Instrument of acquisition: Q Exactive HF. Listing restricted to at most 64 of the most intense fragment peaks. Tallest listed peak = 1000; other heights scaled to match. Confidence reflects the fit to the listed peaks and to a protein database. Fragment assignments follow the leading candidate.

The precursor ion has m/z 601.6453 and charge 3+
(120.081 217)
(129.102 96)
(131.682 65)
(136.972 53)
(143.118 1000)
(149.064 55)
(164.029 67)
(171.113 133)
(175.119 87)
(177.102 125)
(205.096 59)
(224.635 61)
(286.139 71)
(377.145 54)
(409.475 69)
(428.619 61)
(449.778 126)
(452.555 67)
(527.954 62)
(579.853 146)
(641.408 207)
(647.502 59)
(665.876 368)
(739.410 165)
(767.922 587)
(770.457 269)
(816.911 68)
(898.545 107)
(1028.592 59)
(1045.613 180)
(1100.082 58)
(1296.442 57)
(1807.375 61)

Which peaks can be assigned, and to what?
y(1) (175.12), y(6) (739.41), y(14)^2 (816.91), b(2) (171.11), y(6)-H3PO4 (641.41), y(7)-H3PO4 (770.46), y(8)-H3PO4 (898.55), y(8)-H3PO4^2 (449.78), y(9)-H3PO4 (1045.61), y(10)-H3PO4^2 (579.85), y(12)-H3PO4^2 (665.88), y(14)-H3PO4^2 (767.92), a(2) (143.12), int. GF-CO (177.10), int. GF (205.10), int. GDI (286.14), int. GFGD (377.15), immonium F (120.08)

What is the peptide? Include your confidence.
GIGFGDIFKEGS[+79.9663]VKLR
Confidence: very high, 99%